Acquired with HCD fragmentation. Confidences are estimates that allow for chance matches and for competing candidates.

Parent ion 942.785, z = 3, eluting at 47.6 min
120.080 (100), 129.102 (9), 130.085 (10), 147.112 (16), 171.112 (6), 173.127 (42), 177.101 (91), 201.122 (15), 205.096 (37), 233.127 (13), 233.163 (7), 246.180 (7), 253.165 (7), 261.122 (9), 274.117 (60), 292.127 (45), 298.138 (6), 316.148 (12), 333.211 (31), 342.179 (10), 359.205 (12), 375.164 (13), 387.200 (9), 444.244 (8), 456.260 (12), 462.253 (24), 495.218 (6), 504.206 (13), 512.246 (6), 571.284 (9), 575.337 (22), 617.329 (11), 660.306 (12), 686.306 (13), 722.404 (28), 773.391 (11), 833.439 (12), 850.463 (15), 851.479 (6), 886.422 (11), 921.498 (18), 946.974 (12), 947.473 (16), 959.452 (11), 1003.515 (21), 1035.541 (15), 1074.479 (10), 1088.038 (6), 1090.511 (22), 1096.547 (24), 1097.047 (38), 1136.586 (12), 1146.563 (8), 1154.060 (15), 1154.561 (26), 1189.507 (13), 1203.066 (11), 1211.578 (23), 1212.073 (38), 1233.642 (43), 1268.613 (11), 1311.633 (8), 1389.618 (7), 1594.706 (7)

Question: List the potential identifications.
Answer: GFSLDDGELRPYNEPTNAQFLESVK, probability 99%

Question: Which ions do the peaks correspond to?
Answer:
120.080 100 immonium F
129.102 9 y1-H2O
130.085 10 y1-NH3
147.112 16 y1
171.112 6 ?
173.127 42 internal SL-CO
177.101 91 a2
201.122 15 internal SL
205.096 37 b2
233.127 13 internal PY-CO
233.163 7 ?
246.180 7 y2
253.165 7 ?
261.122 9 internal PY
274.117 60 b3-H2O
292.127 45 b3
298.138 6 internal SLD-H2O
316.148 12 internal SLD
333.211 31 y3
342.179 10 ?
359.205 12 ?
375.164 13 internal PYN
387.200 9 b4-H2O
444.244 8 y4-H2O
456.260 12 ?
462.253 24 y4
495.218 6 ?
504.206 13 internal PYNE
512.246 6 internal PTNAQ
571.284 9 ?
575.337 22 y5
617.329 11 y11 2+
660.306 12 ?
686.306 13 ?
722.404 28 y6
773.391 11 ?
833.439 12 y7-NH3
850.463 15 y7
851.479 6 ?
886.422 11 ?
921.498 18 y8
946.974 12 y16 2+
947.473 16 y16 2+ isotope
959.452 11 ?
1003.515 21 y17 2+
1035.541 15 y9
1074.479 10 ?
1088.038 6 y19-NH3 2+
1090.511 22 b10
1096.547 24 y19 2+
1097.047 38 y19 2+ isotope
1136.586 12 y10
1146.563 8 ?
1154.060 15 y20 2+
1154.561 26 y20 2+ isotope
1189.507 13 ?
1203.066 11 y21-NH3 2+
1211.578 23 y21 2+
1212.073 38 y21 2+ isotope
1233.642 43 y11
1268.613 11 ?
1311.633 8 y23 2+
1389.618 7 ?
1594.706 7 ?

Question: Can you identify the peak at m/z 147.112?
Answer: You are looking at y1 at m/z 147.112, which corresponds to the last residue (K), charge 1+.

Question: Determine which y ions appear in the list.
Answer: y1, y2, y3, y4, y5, y6, y7, y8, y9, y10, y11, y16, y17, y19, y20, y21 and y23.